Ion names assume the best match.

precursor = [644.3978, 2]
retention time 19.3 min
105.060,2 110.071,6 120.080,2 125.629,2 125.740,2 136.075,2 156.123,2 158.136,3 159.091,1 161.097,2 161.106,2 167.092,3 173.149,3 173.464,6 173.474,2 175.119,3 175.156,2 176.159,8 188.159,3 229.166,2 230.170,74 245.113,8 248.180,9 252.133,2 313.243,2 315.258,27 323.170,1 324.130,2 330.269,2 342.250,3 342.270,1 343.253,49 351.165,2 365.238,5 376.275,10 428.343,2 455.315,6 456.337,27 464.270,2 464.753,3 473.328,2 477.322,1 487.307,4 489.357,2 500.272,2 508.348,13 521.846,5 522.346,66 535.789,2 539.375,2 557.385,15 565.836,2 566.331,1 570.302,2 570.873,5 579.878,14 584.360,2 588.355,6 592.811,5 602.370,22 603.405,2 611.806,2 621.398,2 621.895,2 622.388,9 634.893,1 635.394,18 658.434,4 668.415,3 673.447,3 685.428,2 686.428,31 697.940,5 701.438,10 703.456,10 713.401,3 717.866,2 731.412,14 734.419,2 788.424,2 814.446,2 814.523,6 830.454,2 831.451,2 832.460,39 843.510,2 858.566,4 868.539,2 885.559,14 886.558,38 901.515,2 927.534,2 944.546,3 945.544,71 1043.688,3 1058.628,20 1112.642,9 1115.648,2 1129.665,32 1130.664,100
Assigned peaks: 245.113 is y2, 602.370 is y3, 731.412 is y4, 832.460 is y5, 945.544 is y6, 343.253 is b1, 456.337 is b2, 557.385 is b3, 686.428 is b4, 1043.688 is b5, 522.346 is b5(2+), 570.873 is b6(2+), 584.360 is y3-H2O, 713.401 is y4-H2O, 814.446 is y5-H2O, 927.534 is y6-H2O, 464.270 is y6-H2O(2+), 539.375 is b3-H2O, 668.415 is b4-H2O, 315.258 is a1, 428.343 is a2, 658.434 is a4, 635.394 is p-H2O(2+), 455.315 is int K(+229.16)P, 487.307 is int EK(+229.16), 588.355 is int TEK(+229.16), 701.438 is int LTEK(+229.16), 230.170 is intact tag
Best candidate: (+229.16)-ILTEK(+229.16)PE - very strong, 99%
Theoretical neutral mass: 1286.7851 Da; Explained intensity: 54%; Backbone bonds with an ion: 6 of 6; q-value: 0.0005

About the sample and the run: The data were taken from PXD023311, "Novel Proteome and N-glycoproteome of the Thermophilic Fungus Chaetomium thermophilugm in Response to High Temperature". Source organism: Thermochaetoides thermophila. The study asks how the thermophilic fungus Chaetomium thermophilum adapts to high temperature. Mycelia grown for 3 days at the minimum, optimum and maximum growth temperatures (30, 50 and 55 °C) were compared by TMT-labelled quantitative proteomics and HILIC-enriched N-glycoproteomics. Sample conditions: strain: CGMCC 3.17990; material: mycelium; medium: CCM medium; time: 3 days growth; temperature: 30, 50 and 55 °C mixed in one TMT set; fraction: 16. Protein digestion was performed with trypsin. Fragmentation was carried out by HCD, with Q Exactive Plus as the instrument.